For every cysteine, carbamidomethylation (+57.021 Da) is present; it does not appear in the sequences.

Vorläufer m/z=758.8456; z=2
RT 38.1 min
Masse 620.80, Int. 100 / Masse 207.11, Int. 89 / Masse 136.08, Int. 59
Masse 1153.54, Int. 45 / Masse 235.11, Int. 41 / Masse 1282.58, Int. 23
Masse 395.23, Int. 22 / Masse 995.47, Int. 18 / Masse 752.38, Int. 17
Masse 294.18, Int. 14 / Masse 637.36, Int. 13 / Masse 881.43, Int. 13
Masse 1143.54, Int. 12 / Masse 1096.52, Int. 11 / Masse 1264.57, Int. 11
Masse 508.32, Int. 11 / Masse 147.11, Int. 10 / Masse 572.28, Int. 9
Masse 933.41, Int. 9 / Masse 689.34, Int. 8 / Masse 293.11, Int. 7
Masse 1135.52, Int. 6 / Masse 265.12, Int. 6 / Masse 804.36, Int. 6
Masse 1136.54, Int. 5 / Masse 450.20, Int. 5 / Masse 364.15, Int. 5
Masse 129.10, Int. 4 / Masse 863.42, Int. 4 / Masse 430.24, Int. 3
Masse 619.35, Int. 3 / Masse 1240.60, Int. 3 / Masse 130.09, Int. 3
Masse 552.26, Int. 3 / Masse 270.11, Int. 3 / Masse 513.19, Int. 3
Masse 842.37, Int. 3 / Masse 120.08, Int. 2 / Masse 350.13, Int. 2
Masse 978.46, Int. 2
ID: AYEGTNEDELTFK
Assignment confidence: firm
Close rivals: none in contention
Mods: none
Calculated mass: 1515.6729 Da
Precursor mass error: +2.5 ppm
Cleavages seen: 11 of 12
Source protein: CD2-associated protein (CD2AP, Q9Y5K6)
Species: Homo sapiens
Fragment annotation:
imm(F)	120.08
y1-H2O	129.10
y1-NH3	130.09
imm(Y)	136.08
y1	147.11
a2	207.11
b2	235.11
int. YE-CO	265.12
int. YE	293.11
y2	294.18
int. YEG	350.13
b3	364.15
y3	395.23
y4	508.32
y5-H2O	619.35
y5	637.36
y6	752.38
y7-H2O	863.42
y7	881.43
y8	995.47
y9	1096.52
y10-H2O	1135.52
y10	1153.54
y11-H2O	1264.57
y11	1282.58

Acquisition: Sample organism: Homo sapiens. The method of fragmentation was HCD.